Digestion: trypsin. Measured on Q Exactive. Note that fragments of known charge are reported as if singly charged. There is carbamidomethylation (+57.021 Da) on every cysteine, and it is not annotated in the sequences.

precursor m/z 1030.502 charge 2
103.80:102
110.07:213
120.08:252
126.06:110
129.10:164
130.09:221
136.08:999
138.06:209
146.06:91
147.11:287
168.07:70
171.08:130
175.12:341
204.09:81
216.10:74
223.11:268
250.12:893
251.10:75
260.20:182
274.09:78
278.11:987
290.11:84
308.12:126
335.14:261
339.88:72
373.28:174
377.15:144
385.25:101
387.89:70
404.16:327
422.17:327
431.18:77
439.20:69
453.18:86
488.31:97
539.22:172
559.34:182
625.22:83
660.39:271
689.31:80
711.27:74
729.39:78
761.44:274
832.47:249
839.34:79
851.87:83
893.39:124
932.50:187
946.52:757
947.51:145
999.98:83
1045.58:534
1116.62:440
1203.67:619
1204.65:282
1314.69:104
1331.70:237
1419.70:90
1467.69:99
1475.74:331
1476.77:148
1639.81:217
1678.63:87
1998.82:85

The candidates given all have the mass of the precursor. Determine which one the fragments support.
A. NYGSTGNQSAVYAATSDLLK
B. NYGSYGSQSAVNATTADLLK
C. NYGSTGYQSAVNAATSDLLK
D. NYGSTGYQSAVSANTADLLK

Candidate B: NYGSYGSQSAVNATTADLLK.

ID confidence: 99%
Marked peaks:
ion	m/z
y1	147.11
y2	260.20
y3	373.28
y4	488.31
y5	559.34
y6	660.39
y7	761.44
y8	832.47
y9	946.52
y10	1045.58
y11	1116.62
y12	1203.67
y13	1331.70
y15	1475.74
b2	278.11
b3	335.14
b4	422.17
y1-18	129.10
y1-17	130.09
y13-17	1314.69
y15-18^2+	729.39
b4-18	404.16
b6-17	625.22
b7-18	711.27
b8-18	839.34
a2	250.12
int SQ	216.10
int SY-28	223.11
int SY	251.10
int YGS-18	290.11
int YGS	308.12
imm Y	136.08